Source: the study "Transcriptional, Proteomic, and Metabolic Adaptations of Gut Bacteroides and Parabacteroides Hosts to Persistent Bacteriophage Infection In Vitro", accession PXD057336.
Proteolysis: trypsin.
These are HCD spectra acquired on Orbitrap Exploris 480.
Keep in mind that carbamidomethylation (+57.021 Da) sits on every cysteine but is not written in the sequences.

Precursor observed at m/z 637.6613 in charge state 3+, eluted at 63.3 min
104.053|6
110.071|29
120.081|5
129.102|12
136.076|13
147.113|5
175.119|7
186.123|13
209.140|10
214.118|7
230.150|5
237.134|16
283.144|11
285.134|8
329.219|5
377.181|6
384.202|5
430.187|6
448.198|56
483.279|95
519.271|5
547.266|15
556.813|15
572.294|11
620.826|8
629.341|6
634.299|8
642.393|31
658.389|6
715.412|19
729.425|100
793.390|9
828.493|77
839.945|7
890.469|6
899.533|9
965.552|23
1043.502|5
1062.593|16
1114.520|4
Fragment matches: y1 +K at 147.11, y14++ at 839.95, y15++ +T at 890.47, y1-H2O at 129.10, immonium M at 104.05, immonium Y at 136.08
Sequences that fit:
  MTGDLKDRPYMETLLK - 0.60
  anything else - 0.40
Measured neutral mass: 1909.962 Da
Likely also present: NVYAIGPTATIR [z=2] - y1 at 175.12, b2 at 214.12, b3 at 377.18, y6 at 658.39, y7 at 715.41, y8 at 828.49, y9 at 899.53, y10 at 1062.59